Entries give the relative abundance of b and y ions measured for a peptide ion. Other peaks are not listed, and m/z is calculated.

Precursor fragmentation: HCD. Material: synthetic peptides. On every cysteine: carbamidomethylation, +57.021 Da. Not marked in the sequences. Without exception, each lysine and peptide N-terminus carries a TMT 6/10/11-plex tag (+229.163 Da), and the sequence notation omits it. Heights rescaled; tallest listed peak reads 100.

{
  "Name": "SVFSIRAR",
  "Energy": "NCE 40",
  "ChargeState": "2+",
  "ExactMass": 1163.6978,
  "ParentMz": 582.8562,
  "peaks": [[650.371, 100, "b4"], [175.119, 95, "y1"], [317.202, 68, "b1"], [563.339, 54, "b3"], [416.271, 51, "b2"], [460.282, 42, "b6++"], [763.455, 36, "b5"], [246.156, 35, "y2"], [919.556, 18, "b6"], [749.442, 16, "y6"], [495.800, 14, "b7++"], [602.373, 10, "y5"], [848.510, 10, "y7"], [402.257, 5, "y3"], [515.341, 4, "y4"], [424.759, 1, "y7++"]]
}

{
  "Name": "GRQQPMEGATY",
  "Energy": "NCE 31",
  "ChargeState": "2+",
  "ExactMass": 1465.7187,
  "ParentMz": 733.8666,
  "peaks": [[592.806, 100, "b9++"], [643.330, 95, "b10++"], [528.777, 72, "b7++"], [557.287, 49, "b8++"], [283.129, 37, "y2"], [699.410, 33, "b4"], [1184.604, 31, "b9"], [182.081, 21, "y1"], [1056.546, 21, "b7"], [768.323, 18, "y7"], [1113.567, 16, "b8"], [464.255, 14, "b6++"], [927.503, 8, "b6"], [443.293, 7, "b2"], [398.735, 6, "b5++"], [571.351, 6, "b3"], [1285.652, 6, "b10"], [287.192, 4, "b1"]]
}

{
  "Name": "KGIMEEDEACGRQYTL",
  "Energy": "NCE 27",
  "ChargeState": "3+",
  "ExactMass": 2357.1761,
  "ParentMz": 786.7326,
  "peaks": [[631.347, 100, "b7++"], [695.868, 52, "b8++"], [509.312, 37, "b5++"], [731.387, 36, "b9++"], [573.833, 34, "b6++"], [379.270, 28, "b3++"], [737.394, 27, "y6"], [1097.504, 27, "y9"], [444.791, 26, "b4++"], [811.402, 20, "b10++"], [968.462, 15, "y8"], [1212.531, 15, "y10"], [897.425, 14, "y7"], [1063.524, 13, "b14++"], [233.150, 12, "y2"], [1341.574, 9, "y11"], [917.963, 8, "b12++"], [294.218, 6, "b1++"], [322.728, 6, "b2++"], [839.913, 5, "b11++"], [587.428, 4, "b1"]]
}

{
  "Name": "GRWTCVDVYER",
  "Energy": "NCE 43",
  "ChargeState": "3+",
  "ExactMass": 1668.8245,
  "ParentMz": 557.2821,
  "peaks": [[552.777, 100, "b7++"], [175.119, 63, "y1"], [566.293, 36, "y4"], [681.320, 18, "y5"], [467.225, 11, "y3"], [222.150, 9, "b2++"], [445.729, 8, "b5++"], [602.311, 6, "b8++"], [780.389, 6, "y6"], [940.419, 6, "y7"], [1104.546, 6, "b7"], [304.162, 5, "y2"], [287.192, 4, "b1"], [1041.467, 4, "y8"], [443.293, 3, "b2"], [495.263, 3, "b6++"], [365.714, 2, "b4++"], [683.842, 2, "b9++"], [748.364, 1, "b10++"], [1227.546, 1, "y9"]]
}

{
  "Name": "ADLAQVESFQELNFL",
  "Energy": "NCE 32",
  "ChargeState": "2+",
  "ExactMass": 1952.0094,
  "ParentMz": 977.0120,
  "peaks": [[728.414, 100, "b5"], [827.482, 64, "b6"], [956.525, 62, "b7"], [600.355, 37, "b4"], [1043.557, 33, "b8"], [279.170, 25, "y2"], [416.234, 25, "b2"], [529.318, 19, "b3"], [1190.625, 14, "b9"], [301.207, 7, "b1"], [1318.684, 6, "b10"], [1447.727, 5, "b11"], [393.213, 4, "y3"]]
}

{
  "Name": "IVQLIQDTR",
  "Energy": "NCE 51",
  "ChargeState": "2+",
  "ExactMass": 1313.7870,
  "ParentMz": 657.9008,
  "peaks": [[276.167, 100, "y2"], [343.254, 79, "b1"], [570.381, 72, "b3"], [175.119, 71, "y1"], [442.323, 60, "b2"], [683.465, 14, "b4"], [391.194, 4, "y3"], [519.252, 3, "y4"], [632.336, 3, "y5"], [745.420, 3, "y6"], [796.549, 2, "b5"], [972.547, 2, "y8"]]
}

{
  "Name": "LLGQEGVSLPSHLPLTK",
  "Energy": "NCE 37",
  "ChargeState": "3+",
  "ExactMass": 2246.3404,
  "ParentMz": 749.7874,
  "peaks": [[687.460, 100, "y4"], [1013.583, 17, "b8"], [1126.667, 17, "b9"], [827.482, 13, "b6"], [477.323, 12, "y2"], [800.544, 12, "y5"], [926.551, 11, "b7"], [376.276, 8, "y1"], [724.409, 8, "b12++"], [770.461, 8, "b5"], [343.254, 7, "b1"], [1310.752, 7, "b11"], [641.418, 6, "b4"], [1121.688, 6, "y8"], [456.338, 5, "b2"], [780.951, 4, "b13++"], [561.348, 3, "y8++"], [513.360, 2, "b3"], [937.603, 2, "y6"], [1024.635, 2, "y7"], [469.305, 1, "y6++"]]
}

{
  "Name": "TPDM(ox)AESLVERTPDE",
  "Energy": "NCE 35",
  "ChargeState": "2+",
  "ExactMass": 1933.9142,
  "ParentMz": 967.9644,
  "peaks": [[331.218, 100, "b1"], [543.298, 58, "b3"], [1045.516, 27, "y9"], [617.289, 21, "y5"], [360.140, 20, "y3"], [894.438, 18, "b14++"], [1245.596, 18, "y11"], [1174.559, 11, "y10"], [845.400, 9, "y7"], [958.484, 9, "y8"], [461.188, 8, "y4"], [1604.711, 8, "y14"], [737.874, 7, "b11++"], [746.332, 7, "y6"], [1392.631, 7, "y12"], [890.413, 4, "b6"], [977.445, 4, "b7"], [1090.529, 4, "b8"], [1189.597, 4, "b9"], [263.087, 3, "y2"], [690.333, 3, "b4"], [761.370, 3, "b5"], [788.398, 3, "b12++"], [1318.640, 3, "b10"], [1507.658, 1, "y13"]]
}

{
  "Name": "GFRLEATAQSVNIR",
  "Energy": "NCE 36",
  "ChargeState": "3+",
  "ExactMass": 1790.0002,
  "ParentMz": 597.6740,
  "peaks": [[645.854, 100, "b10++"], [175.119, 89, "y1"], [602.338, 69, "b9++"], [752.409, 68, "b12++"], [752.915, 66, "y13++"], [416.748, 48, "b5++"], [787.442, 47, "y7"], [716.405, 46, "y6"], [295.684, 38, "b3++"], [959.527, 36, "y9"], [538.309, 30, "b8++"], [888.490, 30, "y8"], [695.388, 26, "b11++"], [502.790, 23, "b7++"], [501.314, 18, "y4"], [402.246, 17, "y3"], [808.952, 14, "b13++"], [288.203, 12, "y2"], [434.260, 12, "b2"], [1088.569, 11, "y10"], [452.266, 10, "b6++"], [1201.654, 9, "y11"], [287.192, 4, "b1"], [679.381, 3, "y12++"], [394.225, 2, "y7++"]]
}